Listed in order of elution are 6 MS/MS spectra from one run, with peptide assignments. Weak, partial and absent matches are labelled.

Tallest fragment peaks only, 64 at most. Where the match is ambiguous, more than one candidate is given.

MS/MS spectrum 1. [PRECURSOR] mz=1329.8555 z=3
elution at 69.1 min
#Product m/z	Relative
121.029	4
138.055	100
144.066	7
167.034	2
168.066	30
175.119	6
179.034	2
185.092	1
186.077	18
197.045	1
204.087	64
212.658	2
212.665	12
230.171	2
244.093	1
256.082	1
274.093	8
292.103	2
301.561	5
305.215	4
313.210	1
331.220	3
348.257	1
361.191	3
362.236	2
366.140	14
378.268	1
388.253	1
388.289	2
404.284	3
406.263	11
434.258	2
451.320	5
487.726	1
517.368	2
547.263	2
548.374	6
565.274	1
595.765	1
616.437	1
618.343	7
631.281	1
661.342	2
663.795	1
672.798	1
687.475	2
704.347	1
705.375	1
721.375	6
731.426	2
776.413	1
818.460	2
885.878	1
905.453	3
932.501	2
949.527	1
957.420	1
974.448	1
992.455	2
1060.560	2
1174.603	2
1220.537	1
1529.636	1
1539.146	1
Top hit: [TMTpro]-TPDLSNQNS[Phospho]SDQANEEWETAS[Phospho]ES[Phospho]SDFNERR
Assignment confidence: very low
Alternatives: [TMTpro]-TPDLSNQNS[Phospho]S[Phospho]DQANEEWETASES[Phospho]SDFNERR [very low]; [TMTpro]-TPDLSNQNSS[Phospho]DQANEEWETAS[Phospho]ES[Phospho]SDFNERR [very low]; [TMTpro]-TPDLSNQNS[Phospho]SDQANEEWETAS[Phospho]ESS[Phospho]DFNERR [very low]
The site of the modification is ambiguous.
Fragment ions (top candidate): b(1) (406.263), b(3) (618.343), y(1) (175.119), y(5) (721.375), tag ion (305.215), y(2) (331.220), y(5)++ (361.191), b(4) (731.426), b(7) (1060.560), b(8) (1174.603), b(6) (932.501), y(8)-H3PO4 (992.455), b(5) (818.460), a(1) (378.268), y(2)-H2O (313.210), y(5)-NH3 (704.347)

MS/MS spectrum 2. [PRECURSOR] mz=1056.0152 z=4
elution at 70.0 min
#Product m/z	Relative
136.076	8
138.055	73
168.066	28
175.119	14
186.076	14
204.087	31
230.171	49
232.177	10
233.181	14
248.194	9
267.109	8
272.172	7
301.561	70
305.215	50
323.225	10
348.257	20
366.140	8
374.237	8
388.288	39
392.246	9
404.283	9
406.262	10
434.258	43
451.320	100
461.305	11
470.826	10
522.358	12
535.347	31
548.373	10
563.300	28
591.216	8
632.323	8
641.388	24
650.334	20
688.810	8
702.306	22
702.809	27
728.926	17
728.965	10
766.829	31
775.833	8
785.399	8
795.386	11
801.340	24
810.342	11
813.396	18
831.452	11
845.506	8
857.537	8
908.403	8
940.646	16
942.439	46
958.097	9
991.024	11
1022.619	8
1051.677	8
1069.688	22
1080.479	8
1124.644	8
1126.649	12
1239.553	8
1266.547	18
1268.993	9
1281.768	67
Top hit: [TMTpro]-EESYESS[Phospho]GEHES[Phospho]LTM[Oxidation]ESLK[TMTpro]PDEGK[TMTpro]K[TMTpro] with an M+2 precursor
Assignment confidence: very low
Alternatives: [TMTpro]-EESYESS[Phospho]GEHESLT[Phospho]M[Oxidation]ESLK[TMTpro]PDEGK[TMTpro]K[TMTpro] with an M+2 precursor [very low]; [TMTpro]-EESYESS[Phospho]GEHESLTM[Oxidation]ES[Phospho]LK[TMTpro]PDEGK[TMTpro]K[TMTpro] with an M+2 precursor [very low]; [TMTpro]-EESYES[Phospho]SGEHES[Phospho]LTM[Oxidation]ESLK[TMTpro]PDEGK[TMTpro]K[TMTpro] with an M+2 precursor [very low]
The site of the modification is ambiguous.
Fragment ions (top candidate): y(1) (451.320), y(6) (1281.768), tag ion (305.215), b(5) (942.439), b(1) (434.258), y(4)++ (535.347), b(2) (563.300), y(6)++ (641.388), y(4) (1069.688), b(3) (650.334), b(4) (813.396), y(3) (940.646), int(PDEGK[TMTpro]) (831.452), b(4)-H2O (795.386), a(1) (406.262), y(3)++ (470.826), b(11)-H3PO4++ (775.833), b(3)-H2O (632.323), Imm-Y (136.076), a(4) (785.399), y(4)-H2O (1051.677), y(7)++ (857.537)

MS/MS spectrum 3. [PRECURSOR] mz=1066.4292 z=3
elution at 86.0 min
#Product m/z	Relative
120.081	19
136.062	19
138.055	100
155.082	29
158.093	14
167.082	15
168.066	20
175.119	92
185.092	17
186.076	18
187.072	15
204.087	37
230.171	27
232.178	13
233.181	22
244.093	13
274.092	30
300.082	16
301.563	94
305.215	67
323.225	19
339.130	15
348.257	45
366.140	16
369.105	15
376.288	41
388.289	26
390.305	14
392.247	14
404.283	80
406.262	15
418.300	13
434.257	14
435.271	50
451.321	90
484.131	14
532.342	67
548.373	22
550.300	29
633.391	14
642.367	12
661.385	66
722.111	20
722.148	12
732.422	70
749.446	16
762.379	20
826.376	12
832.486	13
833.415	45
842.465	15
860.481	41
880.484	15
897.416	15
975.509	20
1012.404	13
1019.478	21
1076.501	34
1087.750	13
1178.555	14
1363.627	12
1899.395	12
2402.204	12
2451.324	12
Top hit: [TMTpro]-VQEAQDS[Phospho]DS[Phospho]DTEGGATGGEAEM[Oxidation]DFLR with an M+2 precursor
Assignment confidence: very low
Alternatives: [TMTpro]-VQEAQDS[Phospho]DSDT[Phospho]EGGATGGEAEM[Oxidation]DFLR with an M+2 precursor [very low]; [TMTpro]-VQEAQDS[Phospho]DSDTEGGAT[Phospho]GGEAEM[Oxidation]DFLR with an M+2 precursor [very low]; [TMTpro]-VQEAQDSDS[Phospho]DTEGGAT[Phospho]GGEAEM[Oxidation]DFLR with an M+2 precursor [very low]
The site of the modification is ambiguous.
Fragment ions (top candidate): y(1) (175.119), b(1) (404.283), b(4) (732.422), tag ion (305.215), b(2) (532.342), b(3) (661.385), y(3) (435.271), y(7)-CH4SO (833.415), b(5) (860.481), a(1) (376.288), y(10)-CH4SO (1076.501), y(4) (550.300), y(9)-CH4SO (1019.478), b(6) (975.509), y(6)-CH4SO (762.379), Imm-F (120.081), b(5)-H2O (842.465), y(7) (897.416), a(3) (633.391), y(1)-NH3 (158.093), int(EGG) (244.093), a(5) (832.486), y(6) (826.376)

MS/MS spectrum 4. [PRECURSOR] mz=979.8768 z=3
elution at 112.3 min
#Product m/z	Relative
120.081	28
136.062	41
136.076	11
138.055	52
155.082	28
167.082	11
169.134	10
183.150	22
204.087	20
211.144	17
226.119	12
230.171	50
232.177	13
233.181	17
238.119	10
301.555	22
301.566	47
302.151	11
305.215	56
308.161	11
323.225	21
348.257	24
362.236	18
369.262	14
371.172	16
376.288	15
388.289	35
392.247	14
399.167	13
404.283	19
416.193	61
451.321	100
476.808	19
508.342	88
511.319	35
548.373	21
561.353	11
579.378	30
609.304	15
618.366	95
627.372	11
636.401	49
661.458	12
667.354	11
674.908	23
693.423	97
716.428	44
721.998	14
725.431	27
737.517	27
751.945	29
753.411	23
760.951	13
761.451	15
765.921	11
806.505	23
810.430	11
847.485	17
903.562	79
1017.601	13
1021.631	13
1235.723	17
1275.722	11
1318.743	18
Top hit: [TMTpro]-K[TMTpro]SQS[Phospho]VDITAPGFNPLGGAGK[TMTpro] with an M+1 precursor
Assignment confidence: very high
Monoisotopic mass: 2935.5990 Da | Stretches of unproven order: S2-Q3, S4-D6, I7-A9, P10-F12
Fragment ions: y(1) (451.321), y(5) (693.423), b(6)-H3PO4++ (618.366), y(2) (508.342), y(7) (903.562), int(PGFN) (416.193), tag ion (305.215), y(4) (636.401), b(4)-H3PO4++ (511.319), y(3) (579.378), Imm-F (120.081), int(PG) (155.082), b(1) (737.517), b(8)-H3PO4++ (725.431), y(6) (806.505), b(7)-H3PO4++ (674.908), int(PL-CO) (183.150), b(3)++ (476.808), y(11) (1318.743), int(PL) (211.144), b(6)-H3PO4 (1235.723), b(9)-H3PO4++ isotope (761.451), b(1)++ (369.262), y(8) (1017.601), b(9)-H3PO4++ (760.951), b(4)-H3PO4 (1021.631), int(APG) (226.119), b(6)++ (667.354), int(PGF) (302.151)

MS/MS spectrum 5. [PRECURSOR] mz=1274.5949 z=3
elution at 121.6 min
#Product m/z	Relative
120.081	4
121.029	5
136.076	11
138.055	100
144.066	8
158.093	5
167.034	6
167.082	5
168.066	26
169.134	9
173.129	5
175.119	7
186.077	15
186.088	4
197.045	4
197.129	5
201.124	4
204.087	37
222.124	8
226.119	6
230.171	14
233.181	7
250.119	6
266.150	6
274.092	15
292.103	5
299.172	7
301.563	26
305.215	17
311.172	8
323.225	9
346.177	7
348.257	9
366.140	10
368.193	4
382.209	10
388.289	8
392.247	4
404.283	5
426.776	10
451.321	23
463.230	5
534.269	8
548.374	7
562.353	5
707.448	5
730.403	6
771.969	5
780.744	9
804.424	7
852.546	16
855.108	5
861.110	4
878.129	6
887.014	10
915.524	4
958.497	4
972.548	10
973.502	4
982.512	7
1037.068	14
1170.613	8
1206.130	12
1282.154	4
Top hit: [TMTpro]-K[TMTpro]DK[TMTpro]EETEGNESS[Phospho]EATS[Phospho]PVNAIYS[Phospho]LA
Assignment confidence: very low
Alternatives: [TMTpro]-K[TMTpro]DK[TMTpro]EETEGNESSEAT[Phospho]S[Phospho]PVNAIYS[Phospho]LA [very low]; [TMTpro]-K[TMTpro]DK[TMTpro]EETEGNESSEATS[Phospho]PVNAIY[Phospho]S[Phospho]LA [very low]; [TMTpro]-K[TMTpro]DK[TMTpro]EETEGNES[Phospho]SEATS[Phospho]PVNAIYS[Phospho]LA [very low]
The site of the modification is ambiguous.
Fragment ions (top candidate): tag ion (305.215), b(2) (852.546), b(10)++ (1037.068), Imm-Y (136.076), b(7)++ (887.014), b(9)++ (972.548), b(2)++ (426.776), b(4)++ (707.448), b(5)++ (771.969), b(8)++ (915.524)

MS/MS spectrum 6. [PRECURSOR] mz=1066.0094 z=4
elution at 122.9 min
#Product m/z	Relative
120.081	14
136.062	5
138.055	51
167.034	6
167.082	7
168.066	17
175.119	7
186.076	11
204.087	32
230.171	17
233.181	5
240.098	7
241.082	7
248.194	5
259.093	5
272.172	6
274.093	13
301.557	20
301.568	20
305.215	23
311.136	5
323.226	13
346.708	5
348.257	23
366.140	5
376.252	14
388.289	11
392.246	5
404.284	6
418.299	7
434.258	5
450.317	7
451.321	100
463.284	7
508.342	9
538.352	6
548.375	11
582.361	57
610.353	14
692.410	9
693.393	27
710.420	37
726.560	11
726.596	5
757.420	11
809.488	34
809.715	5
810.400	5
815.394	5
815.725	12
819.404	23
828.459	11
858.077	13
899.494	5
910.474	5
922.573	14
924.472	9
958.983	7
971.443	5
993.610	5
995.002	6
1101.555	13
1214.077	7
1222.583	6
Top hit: [TMTpro]-ASFFAASDENHRPLS[Phospho]AAS[Phospho]NSDQLEEQALVQMK[TMTpro] with an M+1 precursor
Assignment confidence: low
Alternatives: [TMTpro]-ASFFAASDENHRPLS[Phospho]AASNS[Phospho]DQLEEQALVQMK[TMTpro] with an M+1 precursor [low]; [TMTpro]-ASFFAASDENHRPLSAAS[Phospho]NS[Phospho]DQLEEQALVQMK[TMTpro] with an M+1 precursor [very low]
The site of the modification is ambiguous.
Fragment ions (top candidate): y(1) (451.321), y(2) (582.361), y(3) (710.420), y(4) (809.488), y(3)-NH3 (693.393), tag ion (305.215), a(1) (348.257), b(12)++ (819.404), b(1) (376.252), b(3) (610.353), y(5) (922.573), Imm-F (120.081), b(8) (1101.555), b(5) (828.459), b(4) (757.420), b(14)++ (924.472), y(3)-H2O (692.410), b(15)-H3PO4++ (958.983), b(2) (463.284), int(EE-H2O) (241.082), y(6) (993.610), int(EE) (259.093), b(6) (899.494), b(12)-H2O++ (810.400)

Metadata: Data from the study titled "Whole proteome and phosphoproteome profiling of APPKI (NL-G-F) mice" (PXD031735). Species: Mus musculus. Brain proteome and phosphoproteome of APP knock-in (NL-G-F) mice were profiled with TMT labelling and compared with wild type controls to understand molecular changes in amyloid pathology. Sample conditions: material: brain. Enzyme: trypsin. MS/MS on Q Exactive HF, fragmentation by HCD.